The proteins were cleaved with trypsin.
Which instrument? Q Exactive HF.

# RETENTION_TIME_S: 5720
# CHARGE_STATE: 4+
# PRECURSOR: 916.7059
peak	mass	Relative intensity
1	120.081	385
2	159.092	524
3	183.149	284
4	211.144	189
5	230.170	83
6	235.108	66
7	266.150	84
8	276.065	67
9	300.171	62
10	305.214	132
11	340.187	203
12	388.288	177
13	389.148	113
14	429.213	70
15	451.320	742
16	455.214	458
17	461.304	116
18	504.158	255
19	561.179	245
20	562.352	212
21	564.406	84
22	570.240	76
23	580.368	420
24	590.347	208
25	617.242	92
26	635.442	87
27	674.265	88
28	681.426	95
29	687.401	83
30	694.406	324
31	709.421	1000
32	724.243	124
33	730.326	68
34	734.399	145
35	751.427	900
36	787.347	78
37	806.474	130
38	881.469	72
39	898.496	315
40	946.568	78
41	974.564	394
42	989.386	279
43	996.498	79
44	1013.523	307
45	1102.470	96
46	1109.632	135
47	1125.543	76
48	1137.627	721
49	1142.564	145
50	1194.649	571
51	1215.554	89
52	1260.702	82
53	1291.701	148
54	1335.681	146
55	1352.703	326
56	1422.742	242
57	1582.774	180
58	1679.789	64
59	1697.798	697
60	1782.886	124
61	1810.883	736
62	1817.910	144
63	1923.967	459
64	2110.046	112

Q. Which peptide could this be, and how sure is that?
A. {"FK(+304.21)EPPAYGPMC(+57.02)DILWSDPLEDFGNEK(+304.21)": "98%"}

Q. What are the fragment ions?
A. 451.320: y1 +K(+304.21), 694.406: y3 +NE, 751.427: y4 +G, 898.496: y5 +F, 1013.523: y6 +D, 1142.564: y7 +E, 1352.703: y9 +PL, 709.421: b3 +FK(+304.21)E, 806.474: b4 +P, 974.564: b6 +PA, 1137.627: b7 +Y, 1194.649: b8 +G, 1291.701: b9 +P, 1422.742: b10 +M, 1582.774: b11 +C(+57.02), 1697.798: b12 +D, 1810.883: b13 +I, 1923.967: b14 +L, 2110.046: b15 +W, 562.352: y2-H2O, 734.399: y4-NH3, 881.469: y5-NH3, 996.498: y6-NH3, 1125.543: y7-NH3, 1335.681: y9-NH3, 1679.789: b12-H2O, 681.426: a3, 946.568: a6, 1109.632: a7, 1782.886: a13, 183.149: internal PL-CO, 211.144: internal PL, 235.108: internal AY, 266.150: internal PPA, 276.065: internal C(+57.02)D, 300.171: internal LW, 340.187: internal PLE, 389.148: internal C(+57.02)DI, 429.213: internal PPAY, 455.214: internal DPLE, 504.158: internal PMC(+57.02)D, 617.242: internal PMC(+57.02)DI, 730.326: internal PMC(+57.02)DIL, 120.081: Imm-F, 159.092: Imm-W, 305.214: tag ion